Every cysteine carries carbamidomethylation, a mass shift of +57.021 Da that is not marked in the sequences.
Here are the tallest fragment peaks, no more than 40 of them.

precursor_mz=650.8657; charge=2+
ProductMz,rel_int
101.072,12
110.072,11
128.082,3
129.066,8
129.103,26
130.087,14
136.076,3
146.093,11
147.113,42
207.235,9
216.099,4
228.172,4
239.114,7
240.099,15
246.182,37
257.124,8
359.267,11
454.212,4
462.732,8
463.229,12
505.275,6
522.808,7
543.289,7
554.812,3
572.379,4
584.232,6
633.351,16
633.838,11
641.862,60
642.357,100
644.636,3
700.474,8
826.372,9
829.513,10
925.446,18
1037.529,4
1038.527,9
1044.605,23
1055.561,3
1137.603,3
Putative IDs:
- QQSQEKNVIVK	confident, 99%
Mods: none
Elemental formula: C55H97N17O19
Monoisotopic mass: 1299.7147 Da
Error: +1.7 ppm
Intensity explained: 82%
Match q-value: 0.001
Observed mass: 1299.717 Da
Peak assignments:
101.07 → a1
129.10 → y1-18
130.09 → y1-17
147.11 → y1
216.10 → internal QS
228.17 → y2-18
239.11 → b2-18
240.10 → b2-17
246.18 → y2
257.12 → b2
359.27 → y3
462.73 → b8-18^2+
463.23 → b8-17^2+
522.81 → y9^2+
572.38 → y5
584.23 → b5-17
641.86 → parent-18^2+
642.36 → parent-17^2+
700.47 → y6
826.37 → b7-17
829.51 → y7
925.45 → b8-17
1038.53 → b9-17
1044.61 → y9
1055.56 → b9
1137.60 → b10-17

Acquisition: Enzyme used for proteolysis: trypsin. The peptide ions were fragmented by HCD; the mass spectrometer was Q Exactive HF.